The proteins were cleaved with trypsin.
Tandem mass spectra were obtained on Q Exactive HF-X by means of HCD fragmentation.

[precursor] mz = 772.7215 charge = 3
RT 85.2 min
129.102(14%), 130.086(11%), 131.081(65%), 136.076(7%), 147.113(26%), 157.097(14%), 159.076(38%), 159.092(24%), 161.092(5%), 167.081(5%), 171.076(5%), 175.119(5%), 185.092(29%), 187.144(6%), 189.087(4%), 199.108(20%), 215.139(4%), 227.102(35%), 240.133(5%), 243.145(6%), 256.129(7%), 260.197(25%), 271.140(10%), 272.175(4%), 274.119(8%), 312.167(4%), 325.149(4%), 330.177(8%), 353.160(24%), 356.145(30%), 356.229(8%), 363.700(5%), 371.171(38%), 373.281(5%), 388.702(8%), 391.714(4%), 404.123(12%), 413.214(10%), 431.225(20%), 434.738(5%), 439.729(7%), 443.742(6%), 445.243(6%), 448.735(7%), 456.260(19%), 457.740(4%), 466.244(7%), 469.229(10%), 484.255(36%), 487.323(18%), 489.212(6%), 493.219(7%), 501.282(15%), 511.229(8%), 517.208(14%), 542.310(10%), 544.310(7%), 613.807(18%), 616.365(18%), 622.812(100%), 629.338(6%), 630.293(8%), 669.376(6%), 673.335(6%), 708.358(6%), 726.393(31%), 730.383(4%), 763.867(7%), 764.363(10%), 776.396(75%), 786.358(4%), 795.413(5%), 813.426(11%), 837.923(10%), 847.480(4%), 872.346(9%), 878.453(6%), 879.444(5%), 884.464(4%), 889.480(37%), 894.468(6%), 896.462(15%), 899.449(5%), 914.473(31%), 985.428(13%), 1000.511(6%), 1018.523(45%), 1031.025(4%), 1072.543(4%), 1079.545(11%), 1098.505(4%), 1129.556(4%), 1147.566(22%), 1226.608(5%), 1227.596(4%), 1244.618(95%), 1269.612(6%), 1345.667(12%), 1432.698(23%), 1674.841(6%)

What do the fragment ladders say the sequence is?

The precursor is at m/z 772.7215, its charge is 3+, and its neutral mass is 2315.143 Da.

The y-ion series, read from the C-terminus, with a start of 19.018 (water plus a proton):
y1 147.113: +128.095 = K
y2 260.197: +113.084 = L/I
y3 373.281: +113.084 = L/I
y4 487.323: +114.042 = N
y5 616.365: +129.042 = E
y6 776.396: +160.031 = C(+57.02)
y7 889.480: +113.084 = L/I
y8 1018.523: +129.043 = E
y9 1147.566: +129.043 = E
y10 1244.618: +97.052 = P
y11 1345.667: +101.049 = T
y12 1432.698: +87.031 = S
y 1674.841: +242.143 = a gap that could be E + L/I, or K + N
Delta mass, final y ion to intact peptide (MH+): 641.31 = a gap (residues unknown)

The b series goes from the N-terminus, and its starting value is a proton (1.007):
b2 159.076: +158.069 = a gap that could be A + S, or G + T
b3 256.129: +97.053 = P
b 884.464: +628.335 = a gap (residues unknown)
b 1072.543: +188.079 = a gap that could be G + M, or S + T

Across the two ladders, b 256.129 to the complement of y 1674.841: 386.19 = a gap (residues unknown)

What the steps support is [gap 158.069]P[gap 386.19][gap 242.143]STPEELC[Carbamidomethyl]ENLLK; they leave the rest open. Any L could be I.

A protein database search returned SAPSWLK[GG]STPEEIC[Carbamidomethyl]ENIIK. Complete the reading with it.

- SA: calculated 158.069, observed 158.069
- SWL: calculated 386.195, observed 386.19
- K[GG]: calculated 242.138, observed 242.143
The peptide's calculated mass is 2315.147 Da.

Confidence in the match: 0.99
Labelled peaks:
ion	m/z
y1	147.113
y2	260.197
y3	373.281
y3²⁺	187.144
y4	487.323
y5	616.365
y6	776.396
y6²⁺	388.702
y7	889.480
y7²⁺	445.243
y8	1018.523
y9	1147.566
y10	1244.618
y10²⁺	622.812
y11	1345.667
y11²⁺	673.335
y12	1432.698
y13	1674.841
y13²⁺	837.923
y14²⁺	894.468
y16²⁺	1031.025
y17²⁺	1079.545
b2	159.076
b3	256.129
b7	884.464
b9	1072.543
y1-H2O	129.102
y1-NH3	130.086
y8-H2O	1000.511
y9-H2O	1129.556
y10-H2O	1226.608
y10-NH3	1227.596
y10-H2O²⁺	613.807
b4-H2O	325.149
b5-H2O	511.229
a2	131.081
internal PS-CO	157.097
internal ST-CO	161.092
internal PS-H2O	167.081
internal ST-H2O	171.076
internal PS	185.092
internal ST	189.087
internal TP	199.108
internal PE	227.102
internal SW	274.119
internal K[GG]S-H2O	312.167
internal K[GG]S	330.177
internal PSW-H2O	353.160
internal PEE	356.145
internal LK[GG]	356.229
internal PSW	371.171
internal C[Carbamidomethyl]EN	404.123
internal K[GG]ST-H2O	413.214
internal K[GG]ST	431.225
internal PEEI	469.229
internal PSWL	484.255
internal IC[Carbamidomethyl]EN	517.208
internal WLK[GG]	542.310
internal LK[GG]ST	544.310
internal SWLK[GG]	629.338
internal PSWLK[GG]	726.393
internal PSWLK[GG]S	813.426
W immonium	159.092